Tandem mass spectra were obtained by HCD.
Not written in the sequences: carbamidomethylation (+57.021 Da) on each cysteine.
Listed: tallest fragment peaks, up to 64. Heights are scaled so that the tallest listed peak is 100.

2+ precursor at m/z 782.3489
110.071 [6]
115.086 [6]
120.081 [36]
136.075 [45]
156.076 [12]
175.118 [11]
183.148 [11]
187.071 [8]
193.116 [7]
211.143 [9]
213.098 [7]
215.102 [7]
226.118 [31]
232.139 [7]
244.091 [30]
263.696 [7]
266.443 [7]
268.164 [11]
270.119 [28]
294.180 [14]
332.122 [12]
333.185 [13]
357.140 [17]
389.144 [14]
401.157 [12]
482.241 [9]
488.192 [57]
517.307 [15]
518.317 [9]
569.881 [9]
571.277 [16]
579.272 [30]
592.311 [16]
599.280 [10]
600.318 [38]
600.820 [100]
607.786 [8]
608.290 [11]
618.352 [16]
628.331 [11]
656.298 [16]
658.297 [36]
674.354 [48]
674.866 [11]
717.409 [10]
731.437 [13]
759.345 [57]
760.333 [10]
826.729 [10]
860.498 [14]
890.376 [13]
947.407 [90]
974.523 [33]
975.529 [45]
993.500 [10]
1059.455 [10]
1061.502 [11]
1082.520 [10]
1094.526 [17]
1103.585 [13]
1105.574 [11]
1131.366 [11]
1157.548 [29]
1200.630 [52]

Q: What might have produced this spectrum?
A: {"EGYGPLGMTGISMGGH": "confident"}

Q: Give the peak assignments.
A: 110.071 is Imm-H | 136.075 is Imm-Y | 156.076 is y1 | 187.071 is b2 | 213.098 is y2 | 268.164 is internal GPL | 270.119 is y3 | 332.122 is b3-18 | 389.144 is b4-18 | 401.157 is y4 | 488.192 is y5 | 579.272 is y12^2 | 599.280 is b6-18 | 607.786 is y13^2 | 608.290 is y13^2 isotope | 656.298 is b7-18 | 658.297 is y7 | 759.345 is y8 | 890.376 is y9 | 947.407 is y10 | 1157.548 is y12

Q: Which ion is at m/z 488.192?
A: The annotation at m/z 488.192 is y5, which stands for the last 5 residues (SMGGH), charge 1+.